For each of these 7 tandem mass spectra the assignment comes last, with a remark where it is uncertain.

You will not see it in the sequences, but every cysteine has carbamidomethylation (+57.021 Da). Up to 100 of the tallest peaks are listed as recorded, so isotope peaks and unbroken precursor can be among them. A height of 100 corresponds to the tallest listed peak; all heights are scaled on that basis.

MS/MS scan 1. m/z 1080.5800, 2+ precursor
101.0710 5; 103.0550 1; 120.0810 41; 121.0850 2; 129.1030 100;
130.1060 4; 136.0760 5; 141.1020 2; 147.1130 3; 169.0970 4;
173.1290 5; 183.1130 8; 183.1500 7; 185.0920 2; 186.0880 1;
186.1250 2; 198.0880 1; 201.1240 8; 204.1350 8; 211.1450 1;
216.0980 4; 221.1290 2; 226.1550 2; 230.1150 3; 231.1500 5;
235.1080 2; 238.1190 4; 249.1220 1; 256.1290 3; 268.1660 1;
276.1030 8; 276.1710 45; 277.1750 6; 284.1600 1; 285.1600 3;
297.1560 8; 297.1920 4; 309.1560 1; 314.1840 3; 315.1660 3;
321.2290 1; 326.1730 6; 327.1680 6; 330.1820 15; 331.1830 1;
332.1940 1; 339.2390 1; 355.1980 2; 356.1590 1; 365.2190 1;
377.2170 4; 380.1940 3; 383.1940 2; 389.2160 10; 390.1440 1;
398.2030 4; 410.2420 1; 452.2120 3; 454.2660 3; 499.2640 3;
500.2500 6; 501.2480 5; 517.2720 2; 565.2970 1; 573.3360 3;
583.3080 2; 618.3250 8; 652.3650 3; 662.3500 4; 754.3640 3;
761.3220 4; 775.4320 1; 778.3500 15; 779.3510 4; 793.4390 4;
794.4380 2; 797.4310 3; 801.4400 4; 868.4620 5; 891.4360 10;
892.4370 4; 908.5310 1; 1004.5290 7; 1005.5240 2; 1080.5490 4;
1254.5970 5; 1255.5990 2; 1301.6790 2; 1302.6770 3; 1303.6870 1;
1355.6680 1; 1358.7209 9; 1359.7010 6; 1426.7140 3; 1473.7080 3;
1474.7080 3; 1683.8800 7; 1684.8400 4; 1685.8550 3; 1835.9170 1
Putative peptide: VTFKPIDGPSIIICTQGQGK via the M+1 peak
Match confidence: firm, 99%
Theoretical neutral mass: 2158.1456 Da
Explained intensity: 60%
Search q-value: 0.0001
Species: Neurospora crassa
Peaks accounted for: imm. Q (101.0710), imm. F (120.0810), imm. F isotope (121.0850), y1-18 (129.1030), y1-18 isotope (130.1060), y1 (147.1130), a2 (173.1290), b2-18 (183.1130), y2-18 (186.1250), b2 (201.1240), y2 (204.1350), y3-18 (314.1840), y3-17 (315.1660), int. PID (326.1730), b3-18 (330.1820), b3-18 isotope (331.1830), y3 (332.1940), int. KPI (339.2390), int. GPSI (355.1980), int. TFK (377.2170), int. PIDG (383.1940), y4 (389.2160), int. CTQ (390.1440), int. KPID (454.2660), y5-17 (500.2500), y5 (517.2720), b5 (573.3360), y6 (618.3250), y7-17 (761.3220), y7 (778.3500), y7 isotope (779.3510), b7 (801.4400), y8 (891.4360), y8 isotope (892.4370), y9 (1004.5290), y9 isotope (1005.5240), y12 (1301.6790), y12 isotope (1302.6770), y12 2nd isotope (1303.6870), y13 (1358.7209), y16 (1683.8800)

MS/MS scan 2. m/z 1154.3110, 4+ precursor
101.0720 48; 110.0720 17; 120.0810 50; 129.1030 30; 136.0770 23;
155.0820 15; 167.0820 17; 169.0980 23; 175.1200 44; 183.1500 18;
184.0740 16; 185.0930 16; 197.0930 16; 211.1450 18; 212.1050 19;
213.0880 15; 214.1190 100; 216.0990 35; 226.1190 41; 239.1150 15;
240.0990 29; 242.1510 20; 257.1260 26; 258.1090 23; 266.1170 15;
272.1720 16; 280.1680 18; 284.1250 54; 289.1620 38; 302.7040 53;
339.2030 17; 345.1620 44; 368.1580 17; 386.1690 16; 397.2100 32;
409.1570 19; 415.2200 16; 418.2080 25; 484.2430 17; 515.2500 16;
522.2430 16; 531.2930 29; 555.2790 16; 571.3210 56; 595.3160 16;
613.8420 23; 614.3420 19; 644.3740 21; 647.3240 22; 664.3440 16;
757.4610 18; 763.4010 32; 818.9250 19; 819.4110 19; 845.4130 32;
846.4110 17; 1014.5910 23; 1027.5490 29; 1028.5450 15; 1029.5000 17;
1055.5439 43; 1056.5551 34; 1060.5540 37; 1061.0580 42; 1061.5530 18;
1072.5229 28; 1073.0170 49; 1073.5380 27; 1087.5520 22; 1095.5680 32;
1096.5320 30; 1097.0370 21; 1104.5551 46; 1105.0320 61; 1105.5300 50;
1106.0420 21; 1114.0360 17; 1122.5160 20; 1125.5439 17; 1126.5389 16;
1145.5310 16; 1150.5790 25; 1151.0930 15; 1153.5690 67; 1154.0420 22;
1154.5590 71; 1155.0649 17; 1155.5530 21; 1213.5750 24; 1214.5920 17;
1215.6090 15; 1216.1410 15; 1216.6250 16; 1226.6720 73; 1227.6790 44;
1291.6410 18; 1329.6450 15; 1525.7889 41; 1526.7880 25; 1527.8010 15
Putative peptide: VNMYLTQHQQQQSQEQIIQS[+79.9663]PIQQQPSDPDKELLLENR via the M+2 peak
Match confidence: tentative, 60%
Also possible: VNMYLTQHQQQQS[+79.9663]QEQIIQSPIQQQPSDPDKELLLENR via the M+2 peak [speculative, 25%]
Species: Neurospora crassa
Peaks accounted for (first sequence): imm. Q (101.0720), imm. H (110.0720), imm. Y (136.0770), y1 (175.1200), b2-17 (197.0930), b2 (214.1190), y2 (289.1620), int. PIQ (339.2030), b3 (345.1620), int. QEQ-18 (368.1580), int. QEQ (386.1690), int. NMY (409.1570), y3 (418.2080), int. NMYL (522.2430), y4 (531.2930), y10^2+ (613.8420), y10^2+ isotope (614.3420), y5 (644.3740), y6 (757.4610), y13^2+ (763.4010), y14-17^2+ (818.9250), y8 (1014.5910), y18^2+ (1060.5540), y18^2+ isotope (1061.0580), y18^2+ 2nd isotope (1061.5530), y10 (1226.6720), y10 isotope (1227.6790), y13 (1525.7889), y13 isotope (1526.7880), y13 2nd isotope (1527.8010)

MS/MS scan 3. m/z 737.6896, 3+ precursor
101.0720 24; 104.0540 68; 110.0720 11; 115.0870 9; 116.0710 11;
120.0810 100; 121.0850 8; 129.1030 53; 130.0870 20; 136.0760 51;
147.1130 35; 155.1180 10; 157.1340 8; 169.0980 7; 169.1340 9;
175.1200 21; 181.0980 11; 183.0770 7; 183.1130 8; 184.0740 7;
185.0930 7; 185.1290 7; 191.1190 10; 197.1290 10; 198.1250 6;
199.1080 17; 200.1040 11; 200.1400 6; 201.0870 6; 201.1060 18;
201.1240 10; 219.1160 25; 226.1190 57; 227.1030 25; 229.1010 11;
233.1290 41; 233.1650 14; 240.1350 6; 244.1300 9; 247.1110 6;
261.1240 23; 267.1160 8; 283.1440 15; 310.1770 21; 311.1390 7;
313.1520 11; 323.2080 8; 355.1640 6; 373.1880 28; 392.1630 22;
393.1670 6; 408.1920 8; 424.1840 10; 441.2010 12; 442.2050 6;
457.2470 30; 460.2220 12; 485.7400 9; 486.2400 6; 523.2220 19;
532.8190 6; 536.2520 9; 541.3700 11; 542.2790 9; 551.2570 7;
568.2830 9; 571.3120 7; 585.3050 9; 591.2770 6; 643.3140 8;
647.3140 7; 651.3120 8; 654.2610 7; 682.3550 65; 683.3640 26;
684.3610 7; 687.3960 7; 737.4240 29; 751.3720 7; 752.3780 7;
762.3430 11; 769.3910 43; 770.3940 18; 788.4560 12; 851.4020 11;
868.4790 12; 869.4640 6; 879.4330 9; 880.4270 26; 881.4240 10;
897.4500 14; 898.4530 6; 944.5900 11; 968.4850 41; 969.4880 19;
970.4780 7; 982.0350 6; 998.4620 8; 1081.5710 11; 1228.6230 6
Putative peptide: MPYFDKEAFLAQSPQFYK via the M+1 peak
Match confidence: firm, 99%
Theoretical neutral mass: 2209.0554 Da
Explained intensity: 69%
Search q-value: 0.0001
Species: Neurospora crassa
Peaks accounted for: imm. Q (101.0720), imm. M (104.0540), imm. F (120.0810), imm. F isotope (121.0850), y1-18 (129.1030), y1-17 (130.0870), imm. Y (136.0760), y1 (147.1130), int. LA-28 (157.1340), int. EA-18 (183.0770), int. SP (185.0930), int. LA (185.1290), int. PQ-28 (198.1250), int. AQ (200.1040), int. EA (201.0870), a2 (201.1060), int. PQ (226.1190), b2 (229.1010), int. PY-28 (233.1290), int. DK (244.1300), int. PY (261.1240), int. YF-28 (283.1440), y2 (310.1770), int. YF (311.1390), int. QSP (313.1520), int. PQF (373.1880), b3 (392.1630), b3 isotope (393.1670), int. PYF (408.1920), y3 (457.2470), int. SPQF (460.2220), int. PYFD (523.2220), int. PQFY (536.2520), y4-17 (568.2830), y4 (585.3050), int. PYFDK (651.3120), b5 (654.2610), y5 (682.3550), y5 isotope (683.3640), y5 2nd isotope (684.3610), y6-18 (751.3720), y6-18 isotope (752.3780), y6 (769.3910), y6 isotope (770.3940), y7-18 (879.4330), y7-17 (880.4270), y7-17 isotope (881.4240), y7 (897.4500), y7 isotope (898.4530), y8 (968.4850), y8 isotope (969.4880), y9 (1081.5710)

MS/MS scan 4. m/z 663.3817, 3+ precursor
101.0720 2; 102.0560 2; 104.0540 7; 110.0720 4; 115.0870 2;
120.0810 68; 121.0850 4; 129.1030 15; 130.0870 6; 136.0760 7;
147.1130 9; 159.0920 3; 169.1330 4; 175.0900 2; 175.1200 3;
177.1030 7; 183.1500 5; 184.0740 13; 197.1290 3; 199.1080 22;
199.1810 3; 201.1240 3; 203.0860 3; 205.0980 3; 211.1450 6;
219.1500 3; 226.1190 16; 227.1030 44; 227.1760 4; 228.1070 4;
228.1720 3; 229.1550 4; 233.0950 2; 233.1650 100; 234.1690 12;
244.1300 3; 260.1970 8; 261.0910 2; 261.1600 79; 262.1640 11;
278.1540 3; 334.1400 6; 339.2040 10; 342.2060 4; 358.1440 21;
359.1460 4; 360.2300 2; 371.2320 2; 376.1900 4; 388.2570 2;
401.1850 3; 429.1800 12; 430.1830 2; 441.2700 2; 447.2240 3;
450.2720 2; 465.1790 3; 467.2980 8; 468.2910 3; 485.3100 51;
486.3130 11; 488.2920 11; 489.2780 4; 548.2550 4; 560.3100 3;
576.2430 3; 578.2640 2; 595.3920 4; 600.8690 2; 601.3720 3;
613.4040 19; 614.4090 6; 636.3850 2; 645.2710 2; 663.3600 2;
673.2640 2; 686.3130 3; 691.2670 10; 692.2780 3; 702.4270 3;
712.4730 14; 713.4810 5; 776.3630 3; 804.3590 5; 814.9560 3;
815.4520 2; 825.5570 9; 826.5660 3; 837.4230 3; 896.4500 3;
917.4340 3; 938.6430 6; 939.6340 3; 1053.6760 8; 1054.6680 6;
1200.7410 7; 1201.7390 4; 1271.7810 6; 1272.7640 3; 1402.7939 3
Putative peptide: LFVPEMAFDLLVKPQIK
Match confidence: firm, 99%
Theoretical neutral mass: 1987.1216 Da
Explained intensity: 80%
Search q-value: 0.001
Species: Neurospora crassa
Peaks accounted for: imm. Q (101.0720), imm. E (102.0560), imm. M (104.0540), imm. F (120.0810), imm. F isotope (121.0850), y1-18 (129.1030), y1-17 (130.0870), y1 (147.1130), int. VP-28 (169.1330), int. MA-28 (175.0900), int. VP (197.1290), int. PE-28 (199.1080), int. LL-28 (199.1810), int. MA (203.0860), int. PQ (226.1190), int. PE (227.1030), int. LL (227.1760), int. PE isotope (228.1070), int. VK (228.1720), int. EM-28 (233.0950), a2 (233.1650), a2 isotope (234.1690), y2 (260.1970), int. EM (261.0910), b2 (261.1600), b2 isotope (262.1640), int. AFD (334.1400), int. PQI (339.2040), int. PEM (358.1440), int. PEM isotope (359.1460), b3 (360.2300), y3-17 (371.2320), int. FDL (376.1900), y3 (388.2570), int. PEMA (429.1800), int. PEMA isotope (430.1830), int. DLLV (441.2700), int. AFDL (447.2240), int. MAFD (465.1790), y4-18 (467.2980), y4-17 (468.2910), y4 (485.3100), y4 isotope (486.3130), y10^2+ (600.8690), y5 (613.4040), y5 isotope (614.4090), y11^2+ (636.3850), y6 (712.4730), y6 isotope (713.4810), y14^2+ (814.9560), y14^2+ isotope (815.4520), y7 (825.5570), y7 isotope (826.5660), y8 (938.6430), y9 (1053.6760), y10 (1200.7410), y10 isotope (1201.7390), y11 (1271.7810), y12 (1402.7939)

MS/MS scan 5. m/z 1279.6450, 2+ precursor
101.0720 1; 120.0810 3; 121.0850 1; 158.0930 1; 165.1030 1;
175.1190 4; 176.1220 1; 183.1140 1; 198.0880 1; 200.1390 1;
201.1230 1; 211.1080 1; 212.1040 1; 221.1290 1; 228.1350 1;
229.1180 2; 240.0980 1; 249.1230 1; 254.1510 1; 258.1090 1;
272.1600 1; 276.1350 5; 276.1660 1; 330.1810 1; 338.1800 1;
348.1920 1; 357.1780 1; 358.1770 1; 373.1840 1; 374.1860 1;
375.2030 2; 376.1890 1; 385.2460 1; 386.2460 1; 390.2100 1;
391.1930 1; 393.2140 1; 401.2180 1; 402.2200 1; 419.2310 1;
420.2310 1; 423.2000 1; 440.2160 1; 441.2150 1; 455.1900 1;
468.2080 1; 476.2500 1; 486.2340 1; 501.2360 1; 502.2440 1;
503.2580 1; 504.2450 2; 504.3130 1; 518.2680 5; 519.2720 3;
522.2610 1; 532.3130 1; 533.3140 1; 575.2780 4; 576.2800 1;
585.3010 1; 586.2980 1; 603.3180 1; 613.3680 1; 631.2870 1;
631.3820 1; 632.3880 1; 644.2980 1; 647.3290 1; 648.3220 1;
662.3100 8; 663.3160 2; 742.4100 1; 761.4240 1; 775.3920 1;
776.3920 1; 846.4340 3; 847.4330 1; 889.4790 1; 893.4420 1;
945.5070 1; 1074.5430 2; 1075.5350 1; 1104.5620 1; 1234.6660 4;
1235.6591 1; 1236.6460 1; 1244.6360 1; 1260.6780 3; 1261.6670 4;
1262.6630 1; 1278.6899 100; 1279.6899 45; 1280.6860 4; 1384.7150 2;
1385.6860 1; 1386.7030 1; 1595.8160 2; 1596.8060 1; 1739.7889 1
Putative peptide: EVFQVQSGSPNPNVEVAISPSSER via the M+1 peak
Match confidence: good, 85%
Theoretical neutral mass: 2556.2456 Da
Explained intensity: 24%
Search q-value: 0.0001
Species: Neurospora crassa
Peaks accounted for: imm. Q (101.0720), imm. F (120.0810), imm. F isotope (121.0850), y1-17 (158.0930), y1 (175.1190), y1 isotope (176.1220), int. QV-28 (200.1390), a2 (201.1230), b2-18 (211.1080), int. PN (212.1040), int. QV (228.1350), b2 (229.1180), int. AIS-18 (254.1510), int. AIS (272.1600), int. FQ (276.1350), a3 (348.1920), b3-18 (358.1770), y3-18 (373.1840), y3-18 isotope (374.1860), int. VFQ (375.2030), b3 (376.1890), y3 (391.1930), int. PNPN (423.2000), int. PNVE (440.2160), int. PNVE isotope (441.2150), a4 (476.2500), b4-18 (486.2340), int. FQVQ (503.2580), b4 (504.2450), y5 (575.2780), y5 isotope (576.2800), b5-18 (585.3010), b5 (603.3180), y6-18 (644.2980), y6 (662.3100), y6 isotope (663.3160), y7 (775.3920), y7 isotope (776.3920), y8 (846.4340), y8 isotope (847.4330), y9 (945.5070), y10 (1074.5430), y13 (1384.7150), y15 (1595.8160), y15 isotope (1596.8060)

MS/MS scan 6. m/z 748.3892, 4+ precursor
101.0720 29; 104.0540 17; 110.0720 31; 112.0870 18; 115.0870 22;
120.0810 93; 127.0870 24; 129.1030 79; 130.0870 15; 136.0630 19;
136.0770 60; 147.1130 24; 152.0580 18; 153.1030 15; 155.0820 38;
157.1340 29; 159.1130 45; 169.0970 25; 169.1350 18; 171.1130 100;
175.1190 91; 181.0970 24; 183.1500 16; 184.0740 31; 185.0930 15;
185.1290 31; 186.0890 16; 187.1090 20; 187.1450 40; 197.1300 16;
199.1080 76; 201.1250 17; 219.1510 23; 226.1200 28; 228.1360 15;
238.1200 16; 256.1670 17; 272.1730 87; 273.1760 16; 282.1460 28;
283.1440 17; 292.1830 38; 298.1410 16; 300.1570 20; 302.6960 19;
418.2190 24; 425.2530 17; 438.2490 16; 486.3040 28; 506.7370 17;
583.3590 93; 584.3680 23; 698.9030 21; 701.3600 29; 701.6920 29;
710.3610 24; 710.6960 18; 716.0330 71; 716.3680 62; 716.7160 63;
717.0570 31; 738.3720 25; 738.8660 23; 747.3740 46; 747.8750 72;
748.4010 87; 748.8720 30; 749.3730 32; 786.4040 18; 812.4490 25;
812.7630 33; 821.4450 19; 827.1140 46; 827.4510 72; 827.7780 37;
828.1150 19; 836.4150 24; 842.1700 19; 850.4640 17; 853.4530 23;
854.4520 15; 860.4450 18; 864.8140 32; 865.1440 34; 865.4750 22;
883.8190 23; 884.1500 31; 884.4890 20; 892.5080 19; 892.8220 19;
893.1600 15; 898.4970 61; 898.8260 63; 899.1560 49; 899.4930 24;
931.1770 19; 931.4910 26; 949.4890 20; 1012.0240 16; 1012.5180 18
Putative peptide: TPTIS[+79.9663]LTRPTETSRPVTATSQTPPLTR via the M+1 peak
Match confidence: speculative, 35%
Also possible: TPTISLTRPT[+79.9663]ETSRPVTATSQTPPLTR via the M+1 peak [speculative, 15%]; TPTISLT[+79.9663]RPTETSRPVTATSQTPPLTR via the M+1 peak [speculative, 10%]; TPTISLTRPTETS[+79.9663]RPVTATSQTPPLTR via the M+1 peak [speculative, 5%]
Peaks accounted for (first sequence): imm. Q (101.0720), imm. R-17 (112.0870), a2 (171.1130), y1 (175.1190), b2-18 (181.0970), b2 (199.1080), b3-18 (282.1460), y5^2+ (292.1830), b3 (300.1570), y4 (486.3040), y5 (583.3590), y5 isotope (584.3680), y19-17^2+ (1012.0240), y19-17^2+ isotope (1012.5180)

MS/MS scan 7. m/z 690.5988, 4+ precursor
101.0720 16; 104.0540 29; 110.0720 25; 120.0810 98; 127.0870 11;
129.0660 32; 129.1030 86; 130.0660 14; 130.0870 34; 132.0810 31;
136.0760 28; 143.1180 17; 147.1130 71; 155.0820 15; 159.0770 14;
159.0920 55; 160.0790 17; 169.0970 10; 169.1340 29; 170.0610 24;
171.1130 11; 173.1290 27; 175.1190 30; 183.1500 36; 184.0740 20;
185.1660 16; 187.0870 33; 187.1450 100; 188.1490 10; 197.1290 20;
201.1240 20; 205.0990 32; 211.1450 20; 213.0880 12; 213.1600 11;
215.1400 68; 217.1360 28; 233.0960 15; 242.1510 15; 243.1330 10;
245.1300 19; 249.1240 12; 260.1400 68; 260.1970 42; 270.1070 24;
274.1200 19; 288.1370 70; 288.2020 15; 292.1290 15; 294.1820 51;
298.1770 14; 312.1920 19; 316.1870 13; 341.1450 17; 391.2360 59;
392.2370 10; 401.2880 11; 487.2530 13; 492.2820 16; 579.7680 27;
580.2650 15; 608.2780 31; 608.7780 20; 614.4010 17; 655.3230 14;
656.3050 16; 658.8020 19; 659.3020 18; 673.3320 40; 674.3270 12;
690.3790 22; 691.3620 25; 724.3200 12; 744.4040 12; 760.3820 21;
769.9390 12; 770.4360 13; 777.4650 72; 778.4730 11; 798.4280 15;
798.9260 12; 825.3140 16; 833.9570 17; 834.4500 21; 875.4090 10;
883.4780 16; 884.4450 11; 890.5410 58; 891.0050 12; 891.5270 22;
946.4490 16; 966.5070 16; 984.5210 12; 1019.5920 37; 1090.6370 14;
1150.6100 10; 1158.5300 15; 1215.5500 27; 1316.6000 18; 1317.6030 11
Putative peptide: WKDATAPITITLMTGPDADHMTPFK via the M+1 peak
Match confidence: firm, 99%
Theoretical neutral mass: 2757.3506 Da
Explained intensity: 39%
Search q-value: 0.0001
Species: Neurospora crassa
Peaks accounted for: imm. M (104.0540), imm. H (110.0720), imm. F (120.0810), y1-18 (129.1030), y1-17 (130.0870), y1 (147.1130), imm. W (159.0920), int. GPD (270.1070), y2 (294.1820), int. TIT-18 (298.1770), int. PIT (312.1920), int. TIT (316.1870), int. GPDA (341.1450), y3 (391.2360), y3 isotope (392.2370), y4 (492.2820), y10^2+ (579.7680), y10^2+ isotope (580.2650), y11^2+ (608.2780), y11^2+ isotope (608.7780), b6-18 (655.3230), b6-17 (656.3050), y12^2+ (658.8020), y12^2+ isotope (659.3020), b6 (673.3320), y13^2+ (724.3200), y6 (760.3820), y7 (875.4090), y8 (946.4490), b9-18 (966.5070), b9 (984.5210), y10 (1158.5300), y11 (1215.5500), y12 (1316.6000), y12 isotope (1317.6030)

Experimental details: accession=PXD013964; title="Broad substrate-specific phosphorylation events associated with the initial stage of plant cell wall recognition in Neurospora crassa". Sample source (organism): Neurospora crassa. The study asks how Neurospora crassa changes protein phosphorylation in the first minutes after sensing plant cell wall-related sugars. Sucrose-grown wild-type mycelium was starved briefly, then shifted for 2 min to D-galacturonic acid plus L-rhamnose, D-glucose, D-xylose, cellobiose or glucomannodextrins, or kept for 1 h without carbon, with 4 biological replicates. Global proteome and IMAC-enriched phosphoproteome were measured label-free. Proteins were cut into peptides with trypsin. Spectrometer: Q Exactive.